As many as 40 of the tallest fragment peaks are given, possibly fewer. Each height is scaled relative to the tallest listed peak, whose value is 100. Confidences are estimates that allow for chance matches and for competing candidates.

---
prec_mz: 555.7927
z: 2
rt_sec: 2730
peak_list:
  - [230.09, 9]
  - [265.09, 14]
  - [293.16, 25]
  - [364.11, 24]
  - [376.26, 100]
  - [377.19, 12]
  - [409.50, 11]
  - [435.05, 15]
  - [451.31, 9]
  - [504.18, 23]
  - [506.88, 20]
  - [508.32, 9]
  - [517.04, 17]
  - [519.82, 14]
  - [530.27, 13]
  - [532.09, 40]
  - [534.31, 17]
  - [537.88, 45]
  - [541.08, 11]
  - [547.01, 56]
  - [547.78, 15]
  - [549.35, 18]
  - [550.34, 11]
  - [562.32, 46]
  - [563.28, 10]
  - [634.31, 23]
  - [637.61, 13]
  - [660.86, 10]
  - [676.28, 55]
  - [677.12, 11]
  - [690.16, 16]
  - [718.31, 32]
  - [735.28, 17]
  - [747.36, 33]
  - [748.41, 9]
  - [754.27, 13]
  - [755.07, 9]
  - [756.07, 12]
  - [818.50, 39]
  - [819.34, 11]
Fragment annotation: 376.26 y1 +K[TMT6plex], 562.32 y2 +W, 676.28 y3 +N, 747.36 y4 +A, 818.50 y5 +A, 293.16 b2 +YE, 364.11 b3 +A, 435.05 b4 +A, 549.35 b5 +N, 735.28 b6 +W, 265.09 a2, 547.01 precursor-H2O++, 377.19 y1 iso1, 563.28 y2 iso1, 677.12 y3 iso1, 748.41 y4 iso1, 819.34 y5 iso1
Proposed sequence: YEAANWK[TMT6plex] (0.98)
Mods: a TMT 6/10/11-plex tag on K7
Formula: C49[13C]4H76N11[15N]O14
Mass error: -0.0 ppm
Backbone bonds with an ion: 5 of 6
Organism: Homo sapiens
Stretches of unproven order: Y1-E2

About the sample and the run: The material is from Homo sapiens. Chemoproteomic target identification for a tau-aggregate clearing compound: SH-SY5Y cells were treated with photoaffinity/alkyne probe compounds with or without excess competitor compound, and probe-labelled proteins were enriched and quantified by TMT multiplexing. The study aims to find the protein targets (e.g. ER thioredoxin-domain proteins) that mediate tau aggregate clearance. Conditions of this sample: strain: SH-SY5Y; material: cell lysate; extract: streptavidin enrichment of probe-labelled proteins. The protease here was trypsin. The fragmentation method was CID, and the measurements were made on Orbitrap Fusion Lumos. Fragment masses are of low resolution, good to about 0.5 m/z.